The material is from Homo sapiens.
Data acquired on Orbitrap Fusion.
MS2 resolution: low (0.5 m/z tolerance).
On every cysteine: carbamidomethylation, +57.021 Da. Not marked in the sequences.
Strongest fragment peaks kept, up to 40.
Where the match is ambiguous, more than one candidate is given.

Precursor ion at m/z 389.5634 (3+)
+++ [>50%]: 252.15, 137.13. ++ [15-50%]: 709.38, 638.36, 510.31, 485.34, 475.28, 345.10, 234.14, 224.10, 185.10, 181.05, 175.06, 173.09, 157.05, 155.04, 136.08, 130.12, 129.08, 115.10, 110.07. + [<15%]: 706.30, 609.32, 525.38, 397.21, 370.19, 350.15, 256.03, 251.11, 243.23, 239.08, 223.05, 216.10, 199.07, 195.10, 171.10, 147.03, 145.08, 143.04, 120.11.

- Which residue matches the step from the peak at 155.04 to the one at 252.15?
  gap=97.11; residue=proline (P); residue mass=97.05

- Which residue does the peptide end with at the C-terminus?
  K, lysine.

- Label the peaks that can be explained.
  155.04	y(1) +K[Label:13C(6)15N(2)]
252.15	y(2) +P
475.28	y(4) +SK[Label:13C(6)15N(2)]
638.36	y(5) +Y
709.38	y(6) +A
185.10	b(2) +IA
256.03	b(3) +A
137.13	y(1)-H2O
234.14	y(2)-H2O
157.05	a(2)
136.08	imm Y

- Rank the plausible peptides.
  IAATTAYSK[Label:13C(6)15N(2)]PK[Label:13C(6)15N(2)], near certain, 99%

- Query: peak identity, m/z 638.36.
  Peak m/z 638.36 -> y(5): the last 5 residues (YSKPK), charge 1+.

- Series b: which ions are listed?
  b2 and b3.

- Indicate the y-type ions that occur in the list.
  y1, y2, y4, y5 and y6.